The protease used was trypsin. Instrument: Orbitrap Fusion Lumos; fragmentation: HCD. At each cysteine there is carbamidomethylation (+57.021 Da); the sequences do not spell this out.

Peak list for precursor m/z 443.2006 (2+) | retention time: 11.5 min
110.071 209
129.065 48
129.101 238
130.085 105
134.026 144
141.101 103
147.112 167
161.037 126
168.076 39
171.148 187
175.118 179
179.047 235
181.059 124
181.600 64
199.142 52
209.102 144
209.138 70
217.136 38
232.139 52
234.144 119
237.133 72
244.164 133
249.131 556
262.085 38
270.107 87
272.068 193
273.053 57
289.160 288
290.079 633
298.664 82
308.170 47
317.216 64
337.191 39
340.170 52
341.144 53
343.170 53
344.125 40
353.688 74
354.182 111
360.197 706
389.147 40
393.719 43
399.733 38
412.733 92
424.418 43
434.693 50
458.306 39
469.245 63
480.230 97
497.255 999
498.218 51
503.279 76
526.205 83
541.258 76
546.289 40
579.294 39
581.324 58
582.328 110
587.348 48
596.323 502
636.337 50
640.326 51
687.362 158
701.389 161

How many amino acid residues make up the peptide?
8 residues in total.

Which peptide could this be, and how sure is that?
* CQ(deam)VHAGGR (prob. 99%)

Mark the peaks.
y5+ = 497.26, y4+ = 360.20, b2+ = 290.08, y5++ = 249.13, y6+ = 596.32, y3+ = 289.16, imm H = 110.07, b2-H2O+ = 272.07, y1+ = 175.12, int(HA) = 209.10, y5-NH3+ = 480.23, b4+ = 526.21, y6++ = 298.66, int(VH) = 237.13, int(VH-CO) = 209.14, b2-NH3+ = 273.05, y4-NH3+ = 343.17, y2+ = 232.14, parent-NH3++ = 434.69, int(AG) = 129.07, int(VHA) = 308.17, b3+ = 389.15, y6-NH3+ = 579.29, a2+ = 262.09

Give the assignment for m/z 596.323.
The peak at m/z 596.323 is y6+: the last 6 residues (VHAGGR), charge 1+.

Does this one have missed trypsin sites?
None present.